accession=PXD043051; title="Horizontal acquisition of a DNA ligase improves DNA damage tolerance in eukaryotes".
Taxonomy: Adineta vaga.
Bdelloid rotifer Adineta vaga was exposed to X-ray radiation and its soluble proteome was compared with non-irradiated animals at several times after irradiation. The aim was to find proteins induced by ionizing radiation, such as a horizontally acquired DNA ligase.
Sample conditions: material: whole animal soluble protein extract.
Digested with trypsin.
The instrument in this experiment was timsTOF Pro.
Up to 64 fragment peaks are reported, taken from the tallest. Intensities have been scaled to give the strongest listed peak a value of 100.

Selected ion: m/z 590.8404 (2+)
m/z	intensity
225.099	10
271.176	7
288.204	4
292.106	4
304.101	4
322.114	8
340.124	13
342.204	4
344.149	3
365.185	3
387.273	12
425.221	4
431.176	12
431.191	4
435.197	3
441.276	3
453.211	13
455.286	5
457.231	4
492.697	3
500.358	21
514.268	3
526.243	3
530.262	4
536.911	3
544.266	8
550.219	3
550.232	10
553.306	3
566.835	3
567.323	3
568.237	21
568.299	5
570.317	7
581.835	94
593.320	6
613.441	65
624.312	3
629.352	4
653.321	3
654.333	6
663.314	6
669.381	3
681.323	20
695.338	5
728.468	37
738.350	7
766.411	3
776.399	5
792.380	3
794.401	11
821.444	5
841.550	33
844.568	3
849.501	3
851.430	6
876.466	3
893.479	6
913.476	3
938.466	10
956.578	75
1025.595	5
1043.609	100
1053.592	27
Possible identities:
- HSDIDILVIR (0.80)
- HSDIDIIVIR (0.15)
Mass alone cannot separate the I and L versions.
Precursor neutral mass: 1179.666 Da
Peak labels for the first candidate: y2 (288.204); y3 (387.273); y4 (500.358); y5 (613.441); y6 (728.468); y7 (841.550); y8 (956.578); y9 (1043.609); b2 (225.099); b3 (340.124); b4 (453.211); b5 (568.237); b6 (681.323); b7 (794.401); b8 (893.479); y2-NH3 (271.176); y9-H2O (1025.595); b3-H2O (322.114); b4-H2O (435.197); b5-H2O (550.232); b6-H2O (663.314); b7-H2O (776.399); a7 (766.411); precursor-H2O(2+) (581.835); IDI internal (342.204); DID internal (344.149); SDID internal (431.176); IDIL internal (455.286); DIDI internal (457.231)